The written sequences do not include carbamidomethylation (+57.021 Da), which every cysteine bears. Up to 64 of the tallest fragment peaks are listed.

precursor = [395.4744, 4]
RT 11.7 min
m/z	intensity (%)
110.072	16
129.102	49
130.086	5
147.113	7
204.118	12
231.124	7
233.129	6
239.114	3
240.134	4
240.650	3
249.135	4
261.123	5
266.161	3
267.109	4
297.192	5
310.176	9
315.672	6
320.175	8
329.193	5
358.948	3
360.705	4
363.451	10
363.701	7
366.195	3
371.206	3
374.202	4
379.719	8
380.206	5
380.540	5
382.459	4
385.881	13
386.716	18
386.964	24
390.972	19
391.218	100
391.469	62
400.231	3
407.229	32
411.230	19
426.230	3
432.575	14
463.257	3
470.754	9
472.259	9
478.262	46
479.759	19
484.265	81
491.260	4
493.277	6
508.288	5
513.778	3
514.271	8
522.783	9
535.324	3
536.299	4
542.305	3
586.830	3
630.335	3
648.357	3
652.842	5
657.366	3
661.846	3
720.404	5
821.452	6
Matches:
- KHEIIHTGQKPYK - 0.99
PTMs: none; Calculated monoisotopic mass: 1577.8678 Da; Share of listed intensity explained: 80%; Measured neutral mass: 1577.868 Da
Matched peaks: y1 = 147.113, y2 = 310.176, y3 = 407.229, y3^2+ = 204.118, y4 = 535.324, y6 = 720.404, y6^2+ = 360.705, y7 = 821.452, y7^2+ = 411.230, y8^2+ = 479.759, y8^3+ = 320.175, y9^2+ = 536.299, y11^2+ = 657.366, y12^3+ = 484.265, y12^4+ = 363.451, b2 = 266.161, b4 = 508.288, b6^2+ = 379.719, b9^2+ = 522.783, b10^2+ = 586.830, b12^3+ = 478.262, y1-H2O = 129.102, y1-NH3 = 130.086, y8-H2O^2+ = 470.754, y11-H2O^2+ = 648.357, b2-NH3 = 249.135, b4-NH3 = 491.260, b6-NH3^2+ = 371.206, b9-H2O^2+ = 513.778, b9-NH3^2+ = 514.271, p-H2O^4+ = 390.972, p-NH3^4+ = 391.218, PY-CO internal = 233.129, HT internal = 239.114, PY internal = 261.123, HE internal = 267.109, HEII internal = 493.277, Imm-H = 110.072, y12^4+ isotope = 363.701, p-NH3^4+ isotope = 391.469

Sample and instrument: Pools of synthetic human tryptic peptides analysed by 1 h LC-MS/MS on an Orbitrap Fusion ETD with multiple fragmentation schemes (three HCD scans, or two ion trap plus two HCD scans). Sample details: run type: standard. The technique used to fragment the peptides was HCD. Sample: chemically synthesised peptides.